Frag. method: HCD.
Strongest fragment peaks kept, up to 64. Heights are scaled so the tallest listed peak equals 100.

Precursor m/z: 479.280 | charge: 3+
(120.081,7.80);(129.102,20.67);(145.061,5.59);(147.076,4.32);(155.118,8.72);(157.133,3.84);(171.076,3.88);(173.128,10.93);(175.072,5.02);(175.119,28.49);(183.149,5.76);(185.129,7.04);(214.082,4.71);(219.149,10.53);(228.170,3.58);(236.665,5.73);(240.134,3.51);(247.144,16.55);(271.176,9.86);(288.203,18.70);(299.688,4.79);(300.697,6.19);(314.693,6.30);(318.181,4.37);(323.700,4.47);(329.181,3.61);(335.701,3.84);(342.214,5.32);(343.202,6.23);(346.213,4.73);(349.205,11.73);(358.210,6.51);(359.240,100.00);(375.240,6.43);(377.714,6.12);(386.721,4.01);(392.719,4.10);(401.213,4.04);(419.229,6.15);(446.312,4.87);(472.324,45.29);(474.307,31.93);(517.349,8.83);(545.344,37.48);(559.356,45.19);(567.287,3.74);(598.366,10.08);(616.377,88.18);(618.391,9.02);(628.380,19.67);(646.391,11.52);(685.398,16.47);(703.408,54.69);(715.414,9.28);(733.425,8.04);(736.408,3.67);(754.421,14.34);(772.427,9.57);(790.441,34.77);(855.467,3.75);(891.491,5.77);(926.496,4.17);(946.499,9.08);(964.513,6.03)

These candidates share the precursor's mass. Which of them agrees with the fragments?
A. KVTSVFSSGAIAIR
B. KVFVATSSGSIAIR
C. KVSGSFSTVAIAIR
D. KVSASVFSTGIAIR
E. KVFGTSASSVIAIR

B
Tally of matched b and y ions: 8 for A, 18 for B, 7 for C, 7 for D and 8 for E.

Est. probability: 0.99
Interpreted peaks:
175.119 y1
288.203 y2
359.240 y3
472.324 y4
236.665 y4++
559.356 y5
616.377 y6
703.408 y7
790.441 y8
891.491 y9
228.170 b2
375.240 b3
474.307 b4
545.344 b5
646.391 b6
323.700 b6++
733.425 b7
964.513 b10
271.176 y2-NH3
342.214 y3-NH3
598.366 y6-H2O
299.688 y6-H2O++
685.398 y7-H2O
343.202 y7-H2O++
772.427 y8-H2O
386.721 y8-H2O++
358.210 b3-NH3
628.380 b6-H2O
314.693 b6-H2O++
715.414 b7-H2O
946.499 b10-H2O
446.312 a4
517.349 a5
145.061 internal SG
147.076 internal SS-CO
157.133 internal IA-CO
175.072 internal SS
185.129 internal IA
219.149 internal VF-CO
247.144 internal VF
318.181 internal FVA
329.181 internal GSIA
346.213 internal VFV
419.229 internal FVAT
120.081 imm(F)